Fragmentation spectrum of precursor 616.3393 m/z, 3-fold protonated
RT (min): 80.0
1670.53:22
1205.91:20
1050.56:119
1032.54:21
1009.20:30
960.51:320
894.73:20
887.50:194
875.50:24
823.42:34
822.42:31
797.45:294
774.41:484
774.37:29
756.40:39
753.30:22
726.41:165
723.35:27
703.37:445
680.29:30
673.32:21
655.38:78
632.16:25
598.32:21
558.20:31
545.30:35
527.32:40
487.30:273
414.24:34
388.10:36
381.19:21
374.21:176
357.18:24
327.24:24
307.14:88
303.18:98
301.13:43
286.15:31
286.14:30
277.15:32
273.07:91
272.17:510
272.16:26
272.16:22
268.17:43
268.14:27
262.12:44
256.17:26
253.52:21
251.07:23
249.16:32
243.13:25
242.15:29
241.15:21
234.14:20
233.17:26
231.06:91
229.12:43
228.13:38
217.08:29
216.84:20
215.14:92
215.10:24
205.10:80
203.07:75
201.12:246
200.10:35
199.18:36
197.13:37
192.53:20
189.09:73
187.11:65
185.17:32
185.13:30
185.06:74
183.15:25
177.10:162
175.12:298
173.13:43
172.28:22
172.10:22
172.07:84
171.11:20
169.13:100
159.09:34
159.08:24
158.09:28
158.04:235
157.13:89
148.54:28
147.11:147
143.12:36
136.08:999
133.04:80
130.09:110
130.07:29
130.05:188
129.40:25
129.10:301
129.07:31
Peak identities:
- 136.08: imm(Y)
- 157.13: int. LA-CO
- 158.09: y(1)-NH3
- 159.08: int. AS
- 175.12: y(1)
- 185.13: int. LA
- 187.11: int. DV-CO
- 189.09: int. SE-CO
- 200.10: int. QA
- 215.10: int. DV
- 215.14: int. EL-CO
- 217.08: int. SE
- 242.15: int. IQ
- 243.13: int. EL
- 249.16: int. YL-CO
- 272.16: int. LAS
- 277.15: int. YL
- 286.14: int. ADV
- 286.15: y(2)-NH3
- 303.18: y(2)
- 374.21: y(3)
- 414.24: b(4)
- 487.30: y(4)
- 527.32: b(5)
- 598.32: y(5)-H2O
- 655.38: b(6)
- 703.37: y(6)
- 726.41: b(7)
- 756.40: y(7)-H2O
- 774.41: y(7)
- 797.45: b(8)
- 887.50: y(8)
- 960.51: b(9)
- 1032.54: y(9)-H2O
- 1050.56: y(9)
Likeliest peptide: KADVIQAAYLASELAQR (prob. 0.99)
Precursor mass error: +0.7 ppm
Matched intensity: 54%
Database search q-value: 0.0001

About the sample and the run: Digestion was done with trypsin. Acquired on Q Exactive.